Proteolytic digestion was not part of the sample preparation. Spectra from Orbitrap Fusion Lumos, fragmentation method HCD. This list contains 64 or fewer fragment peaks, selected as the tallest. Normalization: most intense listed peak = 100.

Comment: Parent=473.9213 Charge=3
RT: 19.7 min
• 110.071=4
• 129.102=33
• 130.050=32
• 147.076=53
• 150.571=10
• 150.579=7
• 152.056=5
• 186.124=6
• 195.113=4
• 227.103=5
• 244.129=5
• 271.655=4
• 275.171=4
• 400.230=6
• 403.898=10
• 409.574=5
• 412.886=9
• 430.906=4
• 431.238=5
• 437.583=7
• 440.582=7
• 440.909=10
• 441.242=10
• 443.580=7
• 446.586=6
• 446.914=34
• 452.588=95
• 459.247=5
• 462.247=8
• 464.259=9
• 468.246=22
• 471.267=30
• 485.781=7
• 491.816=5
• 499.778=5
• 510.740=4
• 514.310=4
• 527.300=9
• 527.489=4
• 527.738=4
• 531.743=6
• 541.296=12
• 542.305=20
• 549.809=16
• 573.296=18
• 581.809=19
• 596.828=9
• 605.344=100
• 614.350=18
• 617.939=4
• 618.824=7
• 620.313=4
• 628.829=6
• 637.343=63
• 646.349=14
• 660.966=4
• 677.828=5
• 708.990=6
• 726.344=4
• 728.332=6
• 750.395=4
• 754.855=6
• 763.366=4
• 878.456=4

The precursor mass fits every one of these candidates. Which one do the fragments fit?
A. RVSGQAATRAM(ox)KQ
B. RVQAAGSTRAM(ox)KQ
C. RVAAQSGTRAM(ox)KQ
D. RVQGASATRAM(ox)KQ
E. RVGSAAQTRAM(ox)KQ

The answer is E. For the b and y ions, the match counts are 8 for A, 7 for B, 7 for C, 7 for D and 12 for E.

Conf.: confident, 99%
Labelled peaks:
m/z 130.050: y1-NH3
m/z 147.076: y1
m/z 244.129: int. VGS
m/z 271.655: b6++
m/z 275.171: y2
m/z 400.230: b4
m/z 452.588: precursor-CH4SO+++
m/z 464.259: b9++
m/z 468.246: precursor-NH3+++
m/z 471.267: b5
m/z 499.778: b10++
m/z 514.310: a6
m/z 542.305: b6
m/z 573.296: b11++
m/z 628.829: b12-NH3++
m/z 637.343: b12++
m/z 750.395: y6
m/z 878.456: y7